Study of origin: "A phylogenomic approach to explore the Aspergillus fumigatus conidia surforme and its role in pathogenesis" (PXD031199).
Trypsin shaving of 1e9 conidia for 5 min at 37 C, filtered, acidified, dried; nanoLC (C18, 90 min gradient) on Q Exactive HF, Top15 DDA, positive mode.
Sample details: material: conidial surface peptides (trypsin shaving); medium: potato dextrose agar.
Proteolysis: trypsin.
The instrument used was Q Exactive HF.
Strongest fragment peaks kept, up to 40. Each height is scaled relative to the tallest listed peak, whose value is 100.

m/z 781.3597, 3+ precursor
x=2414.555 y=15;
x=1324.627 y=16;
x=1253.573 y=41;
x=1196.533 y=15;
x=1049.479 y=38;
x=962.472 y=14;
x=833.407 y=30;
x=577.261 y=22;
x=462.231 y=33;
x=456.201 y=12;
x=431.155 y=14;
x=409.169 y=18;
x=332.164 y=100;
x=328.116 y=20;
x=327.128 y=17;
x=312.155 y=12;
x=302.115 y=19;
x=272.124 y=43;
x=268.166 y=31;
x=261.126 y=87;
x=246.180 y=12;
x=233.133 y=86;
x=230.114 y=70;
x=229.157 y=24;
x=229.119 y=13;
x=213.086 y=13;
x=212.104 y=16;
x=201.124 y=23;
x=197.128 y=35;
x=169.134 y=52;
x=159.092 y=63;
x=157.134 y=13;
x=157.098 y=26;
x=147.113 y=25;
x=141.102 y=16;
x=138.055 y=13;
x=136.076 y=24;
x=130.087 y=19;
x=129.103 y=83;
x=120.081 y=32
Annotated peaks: 462.231 (y4), 577.261 (y5 +D), 833.407 (y8 +GAK), 962.472 (y9 +E), 1049.479 (y10 +S), 1196.533 (y11 +F), 1253.573 (y12 +G), 1324.627 (y13 +A), 261.126 (b2 +M[+15.9949]I), 332.164 (b3 +A), 197.128 (b2-CH4SO), 268.166 (b3-CH4SO), 233.133 (a2), 212.104 (int. TAG-H2O), 230.114 (int. TAG), 120.081 (immonium F), 159.092 (immonium W)
What it could be:
1) M[+15.9949]IAIGGWGDTAGFSEGAKDEASR	0.90
Modifications: oxidation on M1 | Formula: C99H152N28O36S | Calculated monoisotopic mass: 2341.0645 Da | Matched intensity: 58% | Bonds covered: 10 of 22 | Observed mass: 2341.057 Da | Peptide ends: one end was not made by the enzyme